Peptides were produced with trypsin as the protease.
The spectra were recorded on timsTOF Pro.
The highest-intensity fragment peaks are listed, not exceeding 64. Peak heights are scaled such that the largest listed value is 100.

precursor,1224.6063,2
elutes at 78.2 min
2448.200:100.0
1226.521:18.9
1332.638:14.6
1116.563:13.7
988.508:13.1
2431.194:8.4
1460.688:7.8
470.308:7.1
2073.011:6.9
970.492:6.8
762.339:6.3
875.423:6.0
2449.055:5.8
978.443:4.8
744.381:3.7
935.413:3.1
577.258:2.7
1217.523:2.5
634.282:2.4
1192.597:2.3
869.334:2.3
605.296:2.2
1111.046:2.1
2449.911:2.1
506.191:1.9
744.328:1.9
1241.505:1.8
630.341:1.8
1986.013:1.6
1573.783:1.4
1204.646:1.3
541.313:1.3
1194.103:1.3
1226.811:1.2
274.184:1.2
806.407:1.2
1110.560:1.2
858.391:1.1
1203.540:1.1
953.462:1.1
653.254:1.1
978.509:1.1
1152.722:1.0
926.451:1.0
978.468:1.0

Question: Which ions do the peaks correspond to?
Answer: y2 = 274.184; y4 = 470.308; b5 = 577.258; y5 = 630.341; b6 = 634.282; b7-H2O = 744.328; y7 = 744.381; b7 = 762.339; b8-NH3 = 858.391; b8 = 875.423; b9-H2O = 970.492; y9 = 978.443; b9 = 988.508; y21^2 = 1110.560; b10 = 1116.563; precursor-CH4SO^2 = 1192.597; y13 = 1332.638; y14 = 1460.688; y15 = 1573.783; y19 = 1986.013; y20 = 2073.011; precursor = 2448.200

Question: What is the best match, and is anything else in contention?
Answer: DLFSNGQLIQPSGLSM[Oxidation]GGC[Carbamidomethyl]PVVR - confident

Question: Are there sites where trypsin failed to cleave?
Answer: Count: 0.